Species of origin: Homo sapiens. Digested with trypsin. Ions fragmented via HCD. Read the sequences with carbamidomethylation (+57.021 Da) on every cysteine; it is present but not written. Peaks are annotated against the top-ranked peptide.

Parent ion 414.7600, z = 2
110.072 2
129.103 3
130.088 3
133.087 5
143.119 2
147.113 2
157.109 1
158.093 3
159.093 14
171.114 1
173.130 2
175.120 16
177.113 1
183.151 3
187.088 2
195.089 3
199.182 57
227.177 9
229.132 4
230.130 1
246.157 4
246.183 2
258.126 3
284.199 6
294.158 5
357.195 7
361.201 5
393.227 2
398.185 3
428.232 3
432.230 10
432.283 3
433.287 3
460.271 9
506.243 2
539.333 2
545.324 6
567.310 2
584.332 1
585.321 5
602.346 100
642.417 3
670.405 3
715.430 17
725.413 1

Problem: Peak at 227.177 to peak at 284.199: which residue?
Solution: The gap amounts to 57.022; the matching residue is glycine (G) at residue mass 57.021.

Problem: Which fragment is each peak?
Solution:
175.12  y1
246.16  y2
545.32  y4
602.35  y5
715.43  y6
227.18  b2
284.20  b3
157.11  y1-H2O
158.09  y1-NH3
229.13  y2-NH3
585.32  y5-NH3
199.18  a2
143.12  int(LG-CO)
171.11  int(LG)
230.13  int(WA-CO)
258.13  int(WA)
357.20  int(GLW)
428.23  int(GLWA)
159.09  W immonium

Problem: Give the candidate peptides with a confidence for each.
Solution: LLGLWAR 0.99

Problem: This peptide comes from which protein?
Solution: ATP-binding cassette sub-family B member 10, mitochondrial (ABCB10, Q9NRK6), residues 89 to 95.

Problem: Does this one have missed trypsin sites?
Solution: It has none.